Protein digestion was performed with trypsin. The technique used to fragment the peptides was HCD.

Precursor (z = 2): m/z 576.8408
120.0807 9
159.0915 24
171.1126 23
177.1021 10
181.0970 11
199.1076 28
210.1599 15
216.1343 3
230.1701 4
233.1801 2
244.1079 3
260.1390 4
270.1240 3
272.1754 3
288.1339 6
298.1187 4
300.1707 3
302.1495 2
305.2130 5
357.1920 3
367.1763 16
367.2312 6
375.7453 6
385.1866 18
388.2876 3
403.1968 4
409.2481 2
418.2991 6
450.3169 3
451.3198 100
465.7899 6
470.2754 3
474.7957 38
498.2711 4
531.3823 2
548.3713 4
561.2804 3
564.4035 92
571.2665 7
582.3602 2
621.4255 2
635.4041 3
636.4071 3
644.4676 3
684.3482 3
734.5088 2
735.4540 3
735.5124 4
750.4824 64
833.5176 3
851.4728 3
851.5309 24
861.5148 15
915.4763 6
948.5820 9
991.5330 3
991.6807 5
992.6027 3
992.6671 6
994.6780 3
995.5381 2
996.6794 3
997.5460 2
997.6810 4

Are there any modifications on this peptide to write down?
Yes, a TMTpro tag on K7.

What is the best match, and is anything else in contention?
GFPTWLK[TMTpro]
Certainty: 98%

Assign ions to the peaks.
451.32,y1
564.40,y2
750.48,y3
474.80,y5(2+)
199.11,internal PT
159.09,W immonium
851.53,y4
171.11,internal PT-28
385.19,b4-18
181.10,internal PT-18
177.10,a2
948.58,y5
120.08,F immonium
571.27,b5-18
465.79,y5-18(2+)
288.13,internal TW
305.21,whole tag
498.27,internal PTWL
260.14,internal TW-28
403.20,b4
272.18,internal WL-28
300.17,internal WL
270.12,internal TW-18
684.35,b6-18
833.52,y4-18
302.15,b3

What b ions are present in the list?
b3 and b4.

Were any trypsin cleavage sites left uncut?
There are none.

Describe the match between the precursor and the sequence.
Computed m/z 576.8405, giving +0.6 ppm error.